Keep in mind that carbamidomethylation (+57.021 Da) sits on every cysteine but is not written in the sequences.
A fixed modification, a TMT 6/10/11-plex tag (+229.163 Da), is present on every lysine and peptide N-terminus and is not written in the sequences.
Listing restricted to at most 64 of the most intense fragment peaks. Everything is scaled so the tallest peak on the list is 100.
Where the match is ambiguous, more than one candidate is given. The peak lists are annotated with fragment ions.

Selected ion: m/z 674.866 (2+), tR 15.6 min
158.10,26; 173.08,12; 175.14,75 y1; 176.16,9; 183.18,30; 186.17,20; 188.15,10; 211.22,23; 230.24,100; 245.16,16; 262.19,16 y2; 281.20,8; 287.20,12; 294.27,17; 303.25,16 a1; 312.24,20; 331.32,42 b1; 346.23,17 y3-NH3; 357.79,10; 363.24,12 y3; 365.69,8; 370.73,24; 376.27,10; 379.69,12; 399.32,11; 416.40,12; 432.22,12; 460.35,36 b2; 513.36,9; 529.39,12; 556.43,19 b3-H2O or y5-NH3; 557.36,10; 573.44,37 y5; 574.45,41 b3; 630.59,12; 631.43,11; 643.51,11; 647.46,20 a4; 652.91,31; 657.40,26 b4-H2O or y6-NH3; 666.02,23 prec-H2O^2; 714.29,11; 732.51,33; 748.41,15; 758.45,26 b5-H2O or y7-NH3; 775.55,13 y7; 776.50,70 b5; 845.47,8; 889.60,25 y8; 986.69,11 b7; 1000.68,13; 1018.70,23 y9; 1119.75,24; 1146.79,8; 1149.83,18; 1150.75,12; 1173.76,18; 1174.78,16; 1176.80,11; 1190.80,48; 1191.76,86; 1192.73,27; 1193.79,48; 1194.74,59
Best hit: TENTTPITSR (99%)
Formula: C53[13C]4H98N15[15N]O21; Theoretical neutral mass: 1347.7197 Da; Backbone bonds with an ion: 7 of 9; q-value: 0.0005; Source protein: Nucleoside diphosphate-linked moiety X motif 6 (NUDT6, P53370); Residues: 257-266; Protein's organism: Homo sapiens; Neutral mass: 1347.717 Da

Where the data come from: Derived from Homo sapiens. Digest: trypsin. The instrument was Orbitrap Fusion, and the fragmentation method was HCD. Fragment tolerance: 0.5 m/z.